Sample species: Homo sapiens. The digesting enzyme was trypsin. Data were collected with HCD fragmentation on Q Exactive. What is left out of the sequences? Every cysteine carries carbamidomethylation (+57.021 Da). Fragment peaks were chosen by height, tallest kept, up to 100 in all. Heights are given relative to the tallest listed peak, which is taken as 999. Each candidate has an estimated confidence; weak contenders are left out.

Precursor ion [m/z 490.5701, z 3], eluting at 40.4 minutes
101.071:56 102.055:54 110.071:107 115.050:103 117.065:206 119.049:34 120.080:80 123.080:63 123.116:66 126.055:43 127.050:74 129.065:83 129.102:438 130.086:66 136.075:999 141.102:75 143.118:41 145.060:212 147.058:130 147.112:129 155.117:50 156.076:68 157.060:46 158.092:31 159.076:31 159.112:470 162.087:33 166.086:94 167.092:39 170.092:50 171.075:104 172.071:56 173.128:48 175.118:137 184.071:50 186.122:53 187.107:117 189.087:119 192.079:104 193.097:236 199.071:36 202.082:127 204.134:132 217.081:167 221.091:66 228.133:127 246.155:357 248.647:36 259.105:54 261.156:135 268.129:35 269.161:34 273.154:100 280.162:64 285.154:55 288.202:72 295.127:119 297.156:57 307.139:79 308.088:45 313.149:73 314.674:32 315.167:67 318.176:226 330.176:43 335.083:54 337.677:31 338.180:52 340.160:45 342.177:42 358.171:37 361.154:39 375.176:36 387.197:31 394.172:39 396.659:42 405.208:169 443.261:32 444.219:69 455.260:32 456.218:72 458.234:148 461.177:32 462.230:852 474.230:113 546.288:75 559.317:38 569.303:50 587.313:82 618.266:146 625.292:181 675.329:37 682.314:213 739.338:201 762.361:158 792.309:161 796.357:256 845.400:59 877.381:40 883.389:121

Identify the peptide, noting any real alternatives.
GSKGGSISGGGYGSGGGK (prob. 99%)

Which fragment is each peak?
147.112 (y1 +K) | 204.134 (y2 +G) | 261.156 (y3 +G) | 318.176 (y4 +G) | 405.208 (y5 +S) | 462.230 (y6 +G) | 625.292 (y7 +Y) | 313.149 (y7^2+) | 682.314 (y8 +G) | 739.338 (y9 +G) | 796.357 (y10 +G) | 883.389 (y11 +S) | 145.060 (b2 +GS) | 273.154 (b3 +K) | 330.176 (b4 +G) | 387.197 (b5 +G) | 474.230 (b6 +S) | 587.313 (b7 +I) | 337.677 (b8^2+ +S) | 129.102 (y1-H2O) | 130.086 (y1-NH3) | 186.122 (y2-H2O) | 187.107 (y2-NH3) | 444.219 (y6-H2O) | 127.050 (b2-H2O) | 456.218 (b6-H2O) | 569.303 (b7-H2O) | 285.154 (b7-H2O^2+) | 117.065 (a2) | 559.317 (a7) | 115.050 (int(GG)) | 172.071 (int(GGG)) | 184.071 (int(GGS-H2O)) | 193.097 (int(GY-CO)) | 202.082 (int(GGS)) | 221.091 (int(GY)) | 259.105 (int(SGGG)) | 315.167 (int(GGSI)) | 136.075 (imm. Y)

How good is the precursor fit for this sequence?
The error is -1.5 ppm, given a calculated m/z of 490.5708.